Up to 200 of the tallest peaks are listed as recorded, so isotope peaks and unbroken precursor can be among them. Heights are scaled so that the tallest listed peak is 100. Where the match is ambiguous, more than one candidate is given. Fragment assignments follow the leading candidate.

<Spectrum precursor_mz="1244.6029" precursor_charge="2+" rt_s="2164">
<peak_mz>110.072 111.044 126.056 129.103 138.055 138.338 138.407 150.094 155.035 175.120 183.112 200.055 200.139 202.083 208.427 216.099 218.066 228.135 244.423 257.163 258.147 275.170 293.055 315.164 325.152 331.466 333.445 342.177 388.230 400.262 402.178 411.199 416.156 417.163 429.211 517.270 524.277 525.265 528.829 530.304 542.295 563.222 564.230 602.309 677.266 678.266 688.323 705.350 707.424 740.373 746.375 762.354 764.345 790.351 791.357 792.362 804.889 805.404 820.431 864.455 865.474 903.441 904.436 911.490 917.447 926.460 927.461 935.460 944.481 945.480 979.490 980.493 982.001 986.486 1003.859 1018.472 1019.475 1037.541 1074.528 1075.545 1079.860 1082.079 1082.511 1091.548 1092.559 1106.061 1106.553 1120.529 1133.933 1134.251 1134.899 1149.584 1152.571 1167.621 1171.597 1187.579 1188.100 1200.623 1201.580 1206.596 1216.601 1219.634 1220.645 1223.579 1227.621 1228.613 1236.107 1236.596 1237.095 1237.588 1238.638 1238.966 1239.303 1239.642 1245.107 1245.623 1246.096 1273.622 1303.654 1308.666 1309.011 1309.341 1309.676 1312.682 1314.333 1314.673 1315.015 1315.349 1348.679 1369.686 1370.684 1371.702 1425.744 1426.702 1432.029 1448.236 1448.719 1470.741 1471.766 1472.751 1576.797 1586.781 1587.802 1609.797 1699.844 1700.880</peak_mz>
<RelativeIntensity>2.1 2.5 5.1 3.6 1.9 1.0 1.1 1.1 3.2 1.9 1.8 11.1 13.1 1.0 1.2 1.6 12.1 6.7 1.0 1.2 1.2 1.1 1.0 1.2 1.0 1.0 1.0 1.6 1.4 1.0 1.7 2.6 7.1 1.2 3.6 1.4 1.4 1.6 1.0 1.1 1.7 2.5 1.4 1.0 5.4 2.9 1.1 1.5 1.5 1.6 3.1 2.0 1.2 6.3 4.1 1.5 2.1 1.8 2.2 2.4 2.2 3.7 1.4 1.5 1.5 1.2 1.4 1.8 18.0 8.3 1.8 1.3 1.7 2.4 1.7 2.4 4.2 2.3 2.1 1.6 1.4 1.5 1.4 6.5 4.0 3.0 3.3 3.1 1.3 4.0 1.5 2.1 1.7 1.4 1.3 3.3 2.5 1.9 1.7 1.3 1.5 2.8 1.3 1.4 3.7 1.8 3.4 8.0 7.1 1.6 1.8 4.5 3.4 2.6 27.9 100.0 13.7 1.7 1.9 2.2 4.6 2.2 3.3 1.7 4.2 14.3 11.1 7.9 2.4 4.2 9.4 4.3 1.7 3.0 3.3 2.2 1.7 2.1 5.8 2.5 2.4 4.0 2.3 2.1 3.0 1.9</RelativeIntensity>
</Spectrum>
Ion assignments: 175.120 [y1]; 388.230 [y3]; 517.270 [y4]; 864.455 [y7]; 979.490 [y8]; 1369.686 [y12]; 1470.741 [y13]; 416.156 [b3]; 563.222 [b4]; 677.266 [b5]; 790.351 [b6]; 903.441 [b7]; 1018.472 [b8]; 762.354 [a6]; 1236.107 [prec-NH3++]; 110.072 [immonium H]; 417.163 [b3 isotope]; 564.230 [b4 isotope]; 678.266 [b5 isotope]; 791.357 [b6 isotope]; 792.362 [b6 2nd isotope]; 980.493 [y8 isotope]
Top hit: DYHFNIIDTPGHVDFTVEVNR
ID confidence: 90%
Calculated monoisotopic mass: 2487.1819 Da
Precursor mass error: +3.8 ppm
Backbone bonds with an ion: 12 of 20
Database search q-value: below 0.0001
Precursor neutral mass: 2487.191 Da

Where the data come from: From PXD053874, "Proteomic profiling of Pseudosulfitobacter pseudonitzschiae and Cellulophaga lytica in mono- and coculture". Species in the dataset: Cellulophaga lytica and Pseudosulfitobacter pseudonitzschiae. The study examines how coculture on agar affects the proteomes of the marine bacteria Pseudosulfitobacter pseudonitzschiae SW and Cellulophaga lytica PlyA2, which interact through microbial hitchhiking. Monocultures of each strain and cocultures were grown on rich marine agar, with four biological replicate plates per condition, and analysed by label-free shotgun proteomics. Sample details: material: cells from agar colonies; medium: RMAR agar (1.2% agar). Digestion of the proteins employed trypsin. MS2 spectra: HCD, acquired on Orbitrap Exploris 480.